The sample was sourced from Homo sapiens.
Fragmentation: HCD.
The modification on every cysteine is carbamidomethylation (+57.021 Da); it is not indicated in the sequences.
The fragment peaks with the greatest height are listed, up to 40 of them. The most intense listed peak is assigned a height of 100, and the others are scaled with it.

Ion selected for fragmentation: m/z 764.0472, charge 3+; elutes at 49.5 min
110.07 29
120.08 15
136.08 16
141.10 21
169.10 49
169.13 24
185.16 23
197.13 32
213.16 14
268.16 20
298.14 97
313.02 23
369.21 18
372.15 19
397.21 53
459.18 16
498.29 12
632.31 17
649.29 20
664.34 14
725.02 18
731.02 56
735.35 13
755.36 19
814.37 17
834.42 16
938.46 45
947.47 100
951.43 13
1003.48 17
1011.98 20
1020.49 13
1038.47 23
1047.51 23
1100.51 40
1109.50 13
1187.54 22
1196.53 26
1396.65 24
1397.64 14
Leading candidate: VPAEPSSLLSLSASHNQLSHTD (99%)
Modified residues: none
Calculated monoisotopic mass: 2289.1237 Da
Backbone bonds with an ion: 12 of 21
Protein match: DISP complex protein LRCH3 (LRCH3, Q96II8)
Order not fixed by the main ion series: P5-L8, S10-L11, A13-S14, N16-L18, H20-D22
Interpreted peaks:
110.07 29 imm. H
120.08 15 ?
136.08 16 ?
141.10 21 internal PA-CO
169.10 49 internal PA
169.13 24 a2
185.16 23 ?
197.13 32 b2
213.16 14 ?
268.16 20 b3
298.14 97 internal PAE
313.02 23 ?
369.21 18 a4
372.15 19 y3
397.21 53 b4
459.18 16 y4
498.29 12 internal PSSLL
632.31 17 ?
649.29 20 ?
664.34 14 ?
725.02 18 ?
731.02 56 y21(3+)
735.35 13 ?
755.36 19 y14(2+)
814.37 17 y7
834.42 16 ?
938.46 45 y18-H2O(2+)
947.47 100 y18(2+)
951.43 13 y8
1003.48 17 y19-NH3(2+)
1011.98 20 y19(2+)
1020.49 13 ?
1038.47 23 ?
1047.51 23 y20(2+)
1100.51 40 ?
1109.50 13 y10
1187.54 22 ?
1196.53 26 y11
1396.65 24 y13
1397.64 14 ?